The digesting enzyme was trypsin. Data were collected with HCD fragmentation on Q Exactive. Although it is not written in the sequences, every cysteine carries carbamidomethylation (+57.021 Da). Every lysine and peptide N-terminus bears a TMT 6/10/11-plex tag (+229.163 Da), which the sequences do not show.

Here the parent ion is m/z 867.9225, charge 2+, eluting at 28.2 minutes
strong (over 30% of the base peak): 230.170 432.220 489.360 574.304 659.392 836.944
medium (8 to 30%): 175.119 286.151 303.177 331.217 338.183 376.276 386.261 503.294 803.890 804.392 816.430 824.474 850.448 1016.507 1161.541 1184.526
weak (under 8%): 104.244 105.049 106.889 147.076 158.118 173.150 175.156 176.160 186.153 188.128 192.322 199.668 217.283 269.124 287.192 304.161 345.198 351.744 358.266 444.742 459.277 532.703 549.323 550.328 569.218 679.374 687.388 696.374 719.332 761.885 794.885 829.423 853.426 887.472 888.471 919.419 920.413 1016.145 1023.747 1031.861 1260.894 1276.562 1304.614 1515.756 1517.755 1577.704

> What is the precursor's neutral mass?
The m/z less the proton mass (1.00728), all multiplied by 2, is 1733.830 Da.

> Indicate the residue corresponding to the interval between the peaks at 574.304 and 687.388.
The peaks are 113.084 apart, matching leucine or isoleucine (L/I) with residue mass 113.084.

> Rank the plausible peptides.
TQDIEAEASEERQ
P(correct): 99%

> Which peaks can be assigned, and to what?
147.076: y1 | 230.170: tag ion | 286.151: y2-NH3 | 303.177: y2 | 331.217: b1 | 432.220: y3 | 459.277: b2 | 574.304: b3 | 659.392: a4 | 687.388: b4 | 719.332: y6 | 794.885: b12²⁺ | 816.430: b5 | 887.472: b6 | 919.419: y8 | 1016.507: b7 | 1161.541: y10 | 1276.562: y11